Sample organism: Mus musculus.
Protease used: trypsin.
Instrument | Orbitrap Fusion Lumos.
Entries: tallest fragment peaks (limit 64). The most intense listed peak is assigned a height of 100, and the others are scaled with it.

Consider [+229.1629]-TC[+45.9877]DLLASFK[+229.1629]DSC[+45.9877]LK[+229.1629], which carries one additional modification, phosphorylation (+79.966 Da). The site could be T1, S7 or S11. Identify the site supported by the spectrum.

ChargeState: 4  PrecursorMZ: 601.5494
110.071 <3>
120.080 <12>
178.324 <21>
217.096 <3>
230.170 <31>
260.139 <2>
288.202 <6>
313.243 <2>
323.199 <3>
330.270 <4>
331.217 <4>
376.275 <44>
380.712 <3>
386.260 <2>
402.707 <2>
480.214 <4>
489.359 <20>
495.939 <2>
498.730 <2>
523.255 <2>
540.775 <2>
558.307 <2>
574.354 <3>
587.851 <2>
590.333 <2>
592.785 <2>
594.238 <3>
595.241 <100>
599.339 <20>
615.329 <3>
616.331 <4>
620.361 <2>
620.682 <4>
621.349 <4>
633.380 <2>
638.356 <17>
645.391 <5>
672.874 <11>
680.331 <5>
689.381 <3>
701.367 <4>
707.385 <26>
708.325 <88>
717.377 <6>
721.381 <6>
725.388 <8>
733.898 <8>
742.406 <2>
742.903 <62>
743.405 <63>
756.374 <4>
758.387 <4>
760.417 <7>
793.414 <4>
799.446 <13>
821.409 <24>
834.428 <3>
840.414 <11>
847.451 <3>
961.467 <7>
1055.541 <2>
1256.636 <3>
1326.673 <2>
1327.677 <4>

The modification is on S7: [+229.1629]-TC[+45.9877]DLLAS[+79.9663]FK[+229.1629]DSC[+45.9877]LK[+229.1629]. Ion(s) y6++ at 599.339, y7++ at 672.874 and y5 at 840.414: match for S7, no match for S11. Ion evidence (b3 at 595.241, b4 at 708.325 and b5 at 821.409) fits S7, not T1.

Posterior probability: 0.99
Ions assigned: 120.08 = imm F; 230.17 = intact tag; 331.22 = b1; 376.28 = y1; 480.21 = b2; 489.36 = y2; 590.33 = y6-H2O++; 595.24 = b3; 599.34 = y6++; 620.36 = int(FK[+229.1629]D); 638.36 = y3; 672.87 = y7++; 680.33 = a4; 708.33 = b4; 725.39 = y4; 742.90 = y9-H3PO4++; 743.41 = y9-H3PO4++ isotope; 756.37 = y8++; 793.41 = a5; 799.45 = y10-H3PO4++; 821.41 = b5; 834.43 = b11-H3PO4++; 840.41 = y5; 961.47 = b7-H3PO4